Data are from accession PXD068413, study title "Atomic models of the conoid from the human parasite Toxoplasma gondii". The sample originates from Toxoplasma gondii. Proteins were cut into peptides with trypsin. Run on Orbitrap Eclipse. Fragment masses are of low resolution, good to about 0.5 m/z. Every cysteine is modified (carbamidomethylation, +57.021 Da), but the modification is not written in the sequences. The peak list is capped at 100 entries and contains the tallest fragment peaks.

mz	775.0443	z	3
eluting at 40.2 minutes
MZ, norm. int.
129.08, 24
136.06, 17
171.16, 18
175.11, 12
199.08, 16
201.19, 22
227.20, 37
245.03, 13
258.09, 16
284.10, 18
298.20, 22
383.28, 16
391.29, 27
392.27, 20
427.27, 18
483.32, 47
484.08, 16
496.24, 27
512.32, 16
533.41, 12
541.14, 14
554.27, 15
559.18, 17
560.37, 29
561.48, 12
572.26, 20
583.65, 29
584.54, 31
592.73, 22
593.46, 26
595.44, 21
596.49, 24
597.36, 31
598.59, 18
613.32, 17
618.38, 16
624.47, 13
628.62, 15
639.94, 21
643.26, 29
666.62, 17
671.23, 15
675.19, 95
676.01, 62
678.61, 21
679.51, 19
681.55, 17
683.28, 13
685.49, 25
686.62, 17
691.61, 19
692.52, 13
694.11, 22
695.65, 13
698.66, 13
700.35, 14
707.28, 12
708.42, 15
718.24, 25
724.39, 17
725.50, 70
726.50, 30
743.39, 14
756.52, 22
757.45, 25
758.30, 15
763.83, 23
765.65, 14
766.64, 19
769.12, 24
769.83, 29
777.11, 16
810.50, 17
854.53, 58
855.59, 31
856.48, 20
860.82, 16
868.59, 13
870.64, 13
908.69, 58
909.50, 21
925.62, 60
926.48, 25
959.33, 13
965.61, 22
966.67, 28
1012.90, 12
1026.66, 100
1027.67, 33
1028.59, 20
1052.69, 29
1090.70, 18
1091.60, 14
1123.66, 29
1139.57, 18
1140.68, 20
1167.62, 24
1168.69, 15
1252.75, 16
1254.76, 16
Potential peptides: {"QGDAQLKEQADITAEQTGTYR": "99%"}
Modified residues: none
Calculated monoisotopic mass: 2322.1088 Da
Intensity explained: 31%
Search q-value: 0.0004
Protein: Carrier superfamily protein (TGME49_208560, S8FC35)
Residues: 529-549
Taxon: Toxoplasma gondii
Stretches of unproven order: Q1-D3, A4-L6, K7-E8, Q9-A10, G18-Y20
Annotation:
175.11 y1
496.24 y4
597.36 y5
725.50 y6
854.53 y7
925.62 y8
1026.66 y9
1139.57 y10
1254.76 y11
675.19 y18(3+)
613.32 b6
870.64 b8
483.32 b5-17
595.44 b6-18
136.06 immonium Y
726.50 y6+i
855.59 y7+i
926.48 y8+i
1027.67 y9+i